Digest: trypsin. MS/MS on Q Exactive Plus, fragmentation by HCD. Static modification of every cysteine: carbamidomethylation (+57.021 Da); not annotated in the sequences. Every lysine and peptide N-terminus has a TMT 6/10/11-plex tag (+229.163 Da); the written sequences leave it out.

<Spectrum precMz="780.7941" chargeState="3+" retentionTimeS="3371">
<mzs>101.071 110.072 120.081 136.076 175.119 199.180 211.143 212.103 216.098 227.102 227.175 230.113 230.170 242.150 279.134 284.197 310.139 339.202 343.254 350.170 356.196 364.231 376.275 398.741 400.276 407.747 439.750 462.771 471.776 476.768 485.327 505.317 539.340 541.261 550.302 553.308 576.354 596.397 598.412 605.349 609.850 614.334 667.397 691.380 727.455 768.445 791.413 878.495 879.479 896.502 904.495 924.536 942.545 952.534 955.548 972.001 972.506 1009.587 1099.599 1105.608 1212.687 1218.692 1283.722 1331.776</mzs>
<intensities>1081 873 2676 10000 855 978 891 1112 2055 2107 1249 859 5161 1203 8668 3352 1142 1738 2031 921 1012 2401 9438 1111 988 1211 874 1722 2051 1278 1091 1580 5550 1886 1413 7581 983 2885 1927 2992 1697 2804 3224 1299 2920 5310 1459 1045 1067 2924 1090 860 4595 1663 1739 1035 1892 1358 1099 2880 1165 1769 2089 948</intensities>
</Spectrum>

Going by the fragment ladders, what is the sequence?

For the precursor at m/z 780.7941 in charge state 3+, the neutral mass is 2339.360 Da.

Reading the y ions from the C-terminus, with water plus a proton (19.018) as the start:
y1 376.275: +357.257 = K(+229.16)
y2 539.340: +163.065 = Y
y3 667.397: +128.057 = Q
y4 768.445: +101.048 = T
y5 896.502: +128.057 = Q
y6 1009.587: +113.085 = L/I
Intact peptide (MH+) less the final y ion: 1330.78 = a stretch of undetermined residues

Beginning at a proton (1.007), read the b ions from the N-terminus:
b1 343.254: +342.247 = L/I with the terminal +229.16
b3 485.327: +142.073 = possibly A + A
b4 598.412: +113.085 = L/I
b5 727.455: +129.043 = E
b7 942.545: +215.090 = a gap consistent with N + T, or Q + S
b8 1105.608: +163.063 = Y
b9 1218.692: +113.084 = L/I
b10 1331.776: +113.084 = L/I

The steps fix L<gap 142.073>LE<gap 215.090>YLLLQTQYK, where a mass stands for residues that they leave open. Read L as L or I.

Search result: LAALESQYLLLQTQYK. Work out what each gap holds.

- AA: calculated 142.074, observed 142.073
- SQ: calculated 215.091, observed 215.090
The peptide's calculated mass is 2339.351 Da.

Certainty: 0.99
Fragment ions:
mz,ion
101.07,imm(Q)
136.08,imm(Y)
199.18,int(LL-CO)
212.10,int(QT-H2O)
216.10,int(SQ)
227.18,int(LL)
230.11,int(QT)
230.17,intact tag
242.15,int(LQ)
343.25,b1
376.28,y1
439.75,y5-H2O++
485.33,b3
539.34,y2
598.41,b4
667.40,y3
727.46,b5
768.45,y4
878.50,y5-H2O
879.48,y5-NH3
896.50,y5
924.54,b7-H2O
942.55,b7
1009.59,y6
1105.61,b8
1218.69,b9
1331.78,b10